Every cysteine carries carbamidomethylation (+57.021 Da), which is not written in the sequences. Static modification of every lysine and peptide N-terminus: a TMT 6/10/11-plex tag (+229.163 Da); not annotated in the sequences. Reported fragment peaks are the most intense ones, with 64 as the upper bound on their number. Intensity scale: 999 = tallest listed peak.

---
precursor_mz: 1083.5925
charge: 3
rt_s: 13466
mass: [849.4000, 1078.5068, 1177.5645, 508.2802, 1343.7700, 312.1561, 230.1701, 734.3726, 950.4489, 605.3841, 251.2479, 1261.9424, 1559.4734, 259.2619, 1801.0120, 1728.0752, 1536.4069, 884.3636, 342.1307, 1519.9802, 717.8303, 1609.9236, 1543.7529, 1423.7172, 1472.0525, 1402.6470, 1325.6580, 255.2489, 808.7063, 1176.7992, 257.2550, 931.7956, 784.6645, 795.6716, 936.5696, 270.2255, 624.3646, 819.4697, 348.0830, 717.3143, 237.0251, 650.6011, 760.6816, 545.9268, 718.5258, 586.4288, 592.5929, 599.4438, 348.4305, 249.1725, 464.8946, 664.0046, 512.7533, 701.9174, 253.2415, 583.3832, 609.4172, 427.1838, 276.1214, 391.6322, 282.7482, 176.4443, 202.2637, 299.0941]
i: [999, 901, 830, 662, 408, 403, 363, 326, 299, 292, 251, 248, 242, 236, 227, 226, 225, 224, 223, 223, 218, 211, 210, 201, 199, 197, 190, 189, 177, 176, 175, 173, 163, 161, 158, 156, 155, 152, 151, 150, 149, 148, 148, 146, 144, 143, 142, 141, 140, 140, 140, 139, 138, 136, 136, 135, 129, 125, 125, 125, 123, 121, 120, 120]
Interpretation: FMPEDTQVILLSATMPVDVLDVTQK
Estimated probability: 90%
Modifications: only the fixed ones
Chemical formula: C140[13C]8H244N30[15N]2O44S2
Error: +2.1 ppm
Share of listed intensity explained: 37%
Cleavages seen: 8 of 24
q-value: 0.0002
Protein: RNA helicase (MGAL_10B032389, A0A8B6F7Z1)
Residues: 355-379
Taxon: Mytilus galloprovincialis
Order not fixed by the main ion series: F1-M2, P3-E4, I9-L20, D21-V22, T23-K25
Fragment matches: 849.40 -> b5 | 1078.51 -> b7 | 1177.56 -> b8 | 508.28 -> b2 | 312.16 -> int. PVD | 230.17 -> cleaved tag | 734.37 -> b4 | 950.45 -> b6 | 605.38 -> y3 | 342.13 -> int. PED | 819.47 -> y5

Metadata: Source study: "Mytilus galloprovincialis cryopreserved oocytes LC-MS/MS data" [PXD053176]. Sample: Mytilus galloprovincialis. The sample: material: oocytes; multiplexed conditions: seawater control, DMSO 1.5 M, ethylene glycol 1.5 M, each cryoprotectant with flash freezing or monitored slow freezing; fraction: 6. The peptides result from digestion with trypsin. The measurements were made on LTQ Orbitrap Elite.